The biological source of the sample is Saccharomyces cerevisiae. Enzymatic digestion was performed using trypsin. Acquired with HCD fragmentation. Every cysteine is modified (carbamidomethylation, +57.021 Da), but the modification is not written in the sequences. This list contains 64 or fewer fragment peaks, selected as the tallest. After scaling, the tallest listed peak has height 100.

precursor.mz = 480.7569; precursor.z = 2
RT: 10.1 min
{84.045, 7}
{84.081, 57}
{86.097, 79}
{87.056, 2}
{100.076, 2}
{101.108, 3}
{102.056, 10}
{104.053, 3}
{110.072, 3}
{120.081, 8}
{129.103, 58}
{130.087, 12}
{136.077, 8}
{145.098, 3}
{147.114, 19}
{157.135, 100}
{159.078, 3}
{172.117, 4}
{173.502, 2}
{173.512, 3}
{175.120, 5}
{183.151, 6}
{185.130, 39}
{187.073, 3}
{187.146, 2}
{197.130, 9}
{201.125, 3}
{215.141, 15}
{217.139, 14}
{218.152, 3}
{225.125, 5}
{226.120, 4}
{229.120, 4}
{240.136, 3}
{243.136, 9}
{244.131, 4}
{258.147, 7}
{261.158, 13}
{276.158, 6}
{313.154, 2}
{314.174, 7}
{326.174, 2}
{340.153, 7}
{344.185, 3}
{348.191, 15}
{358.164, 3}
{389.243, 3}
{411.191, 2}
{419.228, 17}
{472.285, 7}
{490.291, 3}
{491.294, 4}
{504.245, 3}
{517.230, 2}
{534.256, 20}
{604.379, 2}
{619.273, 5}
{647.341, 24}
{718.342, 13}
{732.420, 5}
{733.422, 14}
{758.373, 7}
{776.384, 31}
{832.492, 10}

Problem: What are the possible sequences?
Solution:
* ALELDASNK [confident]

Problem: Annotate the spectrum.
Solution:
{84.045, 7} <imm(E-H2O)>
{84.081, 57} <imm(K-NH3)>
{86.097, 79} <imm(L/I)>
{87.056, 2} <imm(N)>
{100.076, 2} <?>
{101.108, 3} <imm(K)>
{102.056, 10} <imm(E)>
{104.053, 3} <?>
{110.072, 3} <?>
{120.081, 8} <?>
{129.103, 58} <y1-H2O>
{130.087, 12} <y1-NH3>
{136.077, 8} <?>
{145.098, 3} <?>
{147.114, 19} <y1>
{157.135, 100} <a2>
{159.078, 3} <internal AS>
{172.117, 4} <?>
{173.502, 2} <?>
{173.512, 3} <?>
{175.120, 5} <?>
{183.151, 6} <?>
{185.130, 39} <b2>
{187.073, 3} <internal DA>
{187.146, 2} <?>
{197.130, 9} <?>
{201.125, 3} <internal LD-CO>
{215.141, 15} <internal LE-CO>
{217.139, 14} <?>
{218.152, 3} <?>
{225.125, 5} <internal LE-H2O>
{226.120, 4} <?>
{229.120, 4} <internal LD>
{240.136, 3} <?>
{243.136, 9} <internal LE>
{244.131, 4} <y2-NH3>
{258.147, 7} <?>
{261.158, 13} <y2>
{276.158, 6} <?>
{313.154, 2} <?>
{314.174, 7} <b3>
{326.174, 2} <?>
{340.153, 7} <internal ELD-H2O>
{344.185, 3} <?>
{348.191, 15} <y3>
{358.164, 3} <internal ELD>
{389.243, 3} <?>
{411.191, 2} <?>
{419.228, 17} <y4>
{472.285, 7} <?>
{490.291, 3} <?>
{491.294, 4} <?>
{504.245, 3} <?>
{517.230, 2} <y5-NH3>
{534.256, 20} <y5>
{604.379, 2} <?>
{619.273, 5} <?>
{647.341, 24} <y6>
{718.342, 13} <?>
{732.420, 5} <?>
{733.422, 14} <?>
{758.373, 7} <y7-H2O>
{776.384, 31} <y7>
{832.492, 10} <?>

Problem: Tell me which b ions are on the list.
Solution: b2 and b3.